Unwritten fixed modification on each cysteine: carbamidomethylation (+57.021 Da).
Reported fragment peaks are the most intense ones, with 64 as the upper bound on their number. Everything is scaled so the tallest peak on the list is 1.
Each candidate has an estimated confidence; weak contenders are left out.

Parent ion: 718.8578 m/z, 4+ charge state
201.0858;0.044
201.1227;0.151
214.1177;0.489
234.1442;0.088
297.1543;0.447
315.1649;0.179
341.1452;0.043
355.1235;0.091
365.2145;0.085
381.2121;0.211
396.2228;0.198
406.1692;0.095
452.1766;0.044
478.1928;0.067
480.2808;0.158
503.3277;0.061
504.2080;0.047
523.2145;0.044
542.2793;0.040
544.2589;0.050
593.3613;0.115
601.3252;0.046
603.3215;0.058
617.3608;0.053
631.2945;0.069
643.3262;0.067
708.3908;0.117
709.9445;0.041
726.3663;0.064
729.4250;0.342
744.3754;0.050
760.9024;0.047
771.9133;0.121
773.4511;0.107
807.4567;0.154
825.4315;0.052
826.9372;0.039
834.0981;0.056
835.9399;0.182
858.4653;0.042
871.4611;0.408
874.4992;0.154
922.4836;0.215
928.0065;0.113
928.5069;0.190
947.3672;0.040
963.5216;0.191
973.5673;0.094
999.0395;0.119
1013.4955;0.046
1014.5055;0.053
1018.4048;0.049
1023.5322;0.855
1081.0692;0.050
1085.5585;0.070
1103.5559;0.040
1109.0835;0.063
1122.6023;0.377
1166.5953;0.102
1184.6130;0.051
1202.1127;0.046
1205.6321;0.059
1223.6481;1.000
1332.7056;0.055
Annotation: b2+ 201.0858, int(AN[Deamidated]GP) 341.1452, b4-H2O+ 355.1235, y6++ 365.2145, b5-H2O+ 452.1766, y4+ 503.3277, int(PADGY) 504.2080, b6-H2O+ 523.2145, y6+ 729.4250, y13++ 771.9133, y14-H2O++ 826.9372, y23+++ 834.0981, y14++ 835.9399, y7+ 858.4653, y15++ 871.4611, y16++ 928.0065, y16++ isotope 928.5069, b10+ 947.3672, y17++ 963.5216, y18++ 999.0395, b11+ 1018.4048, y20++ 1109.0835, y21++ 1166.5953, y22++ 1202.1127
Hits:
#1 EAN[Deamidated]GPADGYAAIAQADRLTQEPESIRK (prob. 0.95)
PTMs: deamidation on N3
Monoisotopic mass: 2871.3999 Da
Precursor error: +0.8 ppm
Bonds covered: 14 of 26
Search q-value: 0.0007
Stretches of unproven order: E1-A2, N3-G4, G8-Y9, A15-Q20, P22-E23, S24-K27

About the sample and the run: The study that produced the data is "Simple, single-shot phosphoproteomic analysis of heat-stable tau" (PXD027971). Organisms in this study: Macaca mulatta and Rattus norvegicus. Conditions of this sample: material: dorsolateral prefrontal cortex; time: 19.5 years of age; age group: aged, low tau phosphorylation; extract: heat-stable fraction, total lysate (unenriched). Peptides were generated by digestion with trypsin. Instrument of acquisition: Q Exactive.